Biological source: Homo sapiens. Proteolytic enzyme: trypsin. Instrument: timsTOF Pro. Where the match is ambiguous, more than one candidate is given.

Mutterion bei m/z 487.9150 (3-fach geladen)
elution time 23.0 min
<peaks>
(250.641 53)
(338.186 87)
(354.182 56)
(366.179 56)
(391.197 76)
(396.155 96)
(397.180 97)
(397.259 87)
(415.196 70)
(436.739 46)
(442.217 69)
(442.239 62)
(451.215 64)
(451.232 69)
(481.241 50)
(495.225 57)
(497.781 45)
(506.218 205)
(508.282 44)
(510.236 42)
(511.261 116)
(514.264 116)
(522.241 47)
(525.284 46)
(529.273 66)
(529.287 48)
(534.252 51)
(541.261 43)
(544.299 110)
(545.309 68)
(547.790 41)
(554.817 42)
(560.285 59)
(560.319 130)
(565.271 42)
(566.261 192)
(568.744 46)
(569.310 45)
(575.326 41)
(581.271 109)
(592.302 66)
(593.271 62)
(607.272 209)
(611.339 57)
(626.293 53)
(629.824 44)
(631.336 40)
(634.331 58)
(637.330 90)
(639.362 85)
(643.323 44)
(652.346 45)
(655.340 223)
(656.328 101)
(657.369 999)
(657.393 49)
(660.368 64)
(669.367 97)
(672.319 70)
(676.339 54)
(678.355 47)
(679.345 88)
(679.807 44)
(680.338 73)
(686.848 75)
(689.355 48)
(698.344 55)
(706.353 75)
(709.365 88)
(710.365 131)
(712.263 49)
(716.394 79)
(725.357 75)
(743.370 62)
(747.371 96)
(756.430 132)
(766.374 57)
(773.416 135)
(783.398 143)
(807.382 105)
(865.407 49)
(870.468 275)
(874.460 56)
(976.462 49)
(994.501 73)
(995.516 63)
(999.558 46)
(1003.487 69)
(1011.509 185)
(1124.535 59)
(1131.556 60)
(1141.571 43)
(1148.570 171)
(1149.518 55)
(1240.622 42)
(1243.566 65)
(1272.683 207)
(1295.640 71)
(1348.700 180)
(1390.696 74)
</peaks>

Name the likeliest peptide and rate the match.
AEIHDLQEEHIK
Assignment confidence: 0.99

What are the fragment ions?
  397.259 y3
  655.340 y5
  783.398 y6
  1011.509 y8
  1148.570 y9
  631.336 y10^2+
  1390.696 y11
  451.232 b4
  566.261 b5
  679.345 b6
  508.282 y4-H2O
  637.330 y5-H2O
  766.374 y6-NH3
  994.501 y8-NH3
  1131.556 y9-NH3
  686.848 y11-H2O^2+
  593.271 b10-NH3^2+

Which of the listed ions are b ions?
b4, b5 and b6.

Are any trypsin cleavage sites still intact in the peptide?
Missed sites: 0.